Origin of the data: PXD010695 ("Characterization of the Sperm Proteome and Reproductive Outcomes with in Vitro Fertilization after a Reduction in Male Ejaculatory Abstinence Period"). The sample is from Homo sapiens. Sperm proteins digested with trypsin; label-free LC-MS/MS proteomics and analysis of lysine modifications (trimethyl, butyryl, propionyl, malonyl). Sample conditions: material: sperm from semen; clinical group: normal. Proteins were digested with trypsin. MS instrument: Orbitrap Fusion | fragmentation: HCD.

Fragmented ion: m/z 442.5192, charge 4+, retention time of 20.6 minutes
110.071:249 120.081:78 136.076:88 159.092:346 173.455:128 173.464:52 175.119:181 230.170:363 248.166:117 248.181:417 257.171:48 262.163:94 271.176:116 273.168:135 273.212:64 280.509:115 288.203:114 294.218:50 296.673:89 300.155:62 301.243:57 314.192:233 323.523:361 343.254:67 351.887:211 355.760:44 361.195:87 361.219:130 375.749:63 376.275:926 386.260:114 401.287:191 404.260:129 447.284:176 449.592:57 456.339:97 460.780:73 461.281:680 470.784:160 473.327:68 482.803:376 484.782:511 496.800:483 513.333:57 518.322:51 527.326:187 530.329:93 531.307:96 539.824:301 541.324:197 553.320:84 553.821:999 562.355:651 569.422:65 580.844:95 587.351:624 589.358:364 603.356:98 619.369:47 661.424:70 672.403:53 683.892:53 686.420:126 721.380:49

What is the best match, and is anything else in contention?
(tmt)-K(tmt)YGNANVWK(tmt)
Confidence: very strong
Other contenders: none

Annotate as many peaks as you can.
Imm-Y (136.076), Imm-W (159.092), tag ion (230.170), y2-NH3^2+ (273.168), b1^2+ (294.218), b2^2+ (375.749), y1 (376.275), b3^2+ (404.260), b4^2+ (461.281), b5^2+ (496.800), b6^2+ (553.821), y2 (562.355), b7^2+ (603.356), y3 (661.424)

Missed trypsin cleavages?
The peptide has 1, after K1.